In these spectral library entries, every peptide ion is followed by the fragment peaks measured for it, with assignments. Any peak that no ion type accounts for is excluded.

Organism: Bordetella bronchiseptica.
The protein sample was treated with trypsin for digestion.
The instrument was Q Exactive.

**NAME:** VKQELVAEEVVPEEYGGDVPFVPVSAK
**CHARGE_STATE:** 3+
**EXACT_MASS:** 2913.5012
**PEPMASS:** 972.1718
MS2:
101.071   104 "imm Q"; 102.055   105 "imm E"; 120.081   221 "imm F"; 129.102   276 "y1-H2O"; 130.086   86 "y1-NH3"
136.076   303 "imm Y"; 147.113   204 "y1"; 201.124   87 "y2-NH3"; 284.160   262 "int. PVS"; 305.182   235 "y3"
344.197   112 "int. VPF"; 355.198   68 "int. PVSA"; 356.145   456 "int. PEE"; 358.162   67 "int. EEV"; 429.196   79 "int. VAEE"
501.303   999 "y5"; 519.208   92 "int. PEEY"; 598.357   103 "b5"; 600.370   79 "y6"; 697.425   134 "b6"
844.493   638 "y8"; 897.499   73 "b8"; 943.562   86 "y9"; 1026.542   176 "b9"; 1125.613   206 "b10"
1172.635   145 "y12"; 1224.686   232 "b11"
Chance of being right: 99%

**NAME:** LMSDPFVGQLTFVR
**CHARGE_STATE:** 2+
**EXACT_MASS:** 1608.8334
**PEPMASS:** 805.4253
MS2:
104.053   104 "imm M"; 120.081   120 "imm F"; 158.092   15 "y1-NH3"; 175.119   158 "y1"; 185.093   19 "int. DP-CO"
186.087   20 "int. GQ"; 203.066   15 "int. SD"; 213.088   31 "int. DP"; 217.136   999 "a2"; 219.080   31 "int. MS"
219.150   37 "int. FV-CO"; 245.130   590 "b2"; 247.145   22 "int. FV"; 257.161   22 "y2-NH3"; 274.188   40 "y2"
282.108   19 "int. SDP-H2O"; 285.156   20 "int. VGQ"; 299.173   19 "int. GQL"; 300.119   48 "int. SDP"; 314.153   20 "b3-H2O"
316.097   48 "int. MSD-H2O"; 332.164   48 "b3"; 334.107   71 "int. MSD"; 344.198   131 "int. PFV"; 360.156   64 "int. DPF"
404.230   25 "y3-NH3"; 419.194   25 "a4"; 421.256   61 "y3"; 429.180   59 "b4-H2O"; 447.191   100 "b4"
459.223   18 "int. DPFV"; 522.305   99 "y4"; 529.278   35 "int. PFVGQ"; 582.333   83 "y10(2+)"; 635.389   97 "y5"
642.361   19 "int. PFVGQL"; 691.309   17 "b6"; 763.448   75 "y6"; 790.383   14 "b7"; 803.446   29 "y7-NH3"
820.469   733 "y7"; 919.537   327 "y8"; 1066.606   163 "y9"; 1145.651   14 "y10-H2O"; 1146.640   30 "y10-NH3"
1163.660   738 "y10"; 1278.686   51 "y11"; 1365.720   179 "y12"
Chance of being right: 99%

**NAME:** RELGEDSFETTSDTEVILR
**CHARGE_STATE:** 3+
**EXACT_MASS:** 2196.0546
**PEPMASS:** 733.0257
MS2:
102.055   225 "imm E"; 120.081   999 "imm F"; 158.092   43 "y1-NH3"; 171.113   45 "int. LG"; 175.106   44 "int. TT-CO"
175.119   338 "y1"; 185.092   93 "int. TT-H2O"; 203.102   50 "int. TT"; 207.112   171 "int. SF-CO"; 215.138   71 "int. EL-CO"
235.106   164 "int. SF"; 243.133   45 "int. EL"; 277.117   51 "int. FE"; 288.202   104 "y2"; 401.286   96 "y3"
500.354   110 "y4"; 585.302   49 "b5"; 629.398   77 "y5"; 700.323   197 "b6"; 730.440   114 "y6"
769.346   95 "b7-H2O"; 787.358   236 "b7"; 845.472   167 "y7"; 906.433   60 "a8"; 932.505   247 "y8"
934.426   152 "b8"; 1033.546   108 "y9"; 1063.457   129 "b9"; 1134.593   104 "y10"
Chance of being right: 99%

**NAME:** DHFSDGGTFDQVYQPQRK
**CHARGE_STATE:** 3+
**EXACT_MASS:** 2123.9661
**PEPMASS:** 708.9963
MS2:
101.072   214 "imm Q"; 110.072   277 "imm H"; 120.081   826 "imm F"; 129.103   138 "y1-H2O"; 130.087   43 "y1-NH3"
136.076   459 "imm Y"; 147.113   50 "y1"; 159.077   41 "int. GT"; 225.098   209 "a2"; 226.119   64 "int. QP"
235.082   91 "b2-H2O"; 235.108   52 "int. FS"; 244.093   104 "int. DQ"; 253.093   999 "b2"; 263.103   158 "int. FD"
292.130   68 "int. YQ"; 303.213   51 "y2"; 382.147   55 "b3-H2O"; 382.220   40 "int. PQR"; 391.160   44 "int. FDQ"
400.160   273 "b3"; 487.192   52 "b4"; 511.303   106 "y4-NH3"; 528.326   732 "y4"; 531.202   42 "b10-H2O(2+)"
602.216   66 "b5"; 639.365   54 "y5-NH3"; 656.386   212 "y5"; 659.239   38 "b6"; 716.259   102 "b7"
762.381   39 "y13(2+)"; 799.300   194 "b8-H2O"; 802.427   59 "y6-NH3"; 817.311   185 "b8"; 819.447   594 "y6"
918.515   196 "y7"; 946.364   51 "b9-H2O"; 964.379   49 "b9"; 1029.553   44 "y8-NH3"; 1046.571   95 "y8"
1079.407   101 "b10"; 1161.604   76 "y9"; 1207.463   108 "b11"; 1306.542   46 "b12"
Chance of being right: 99%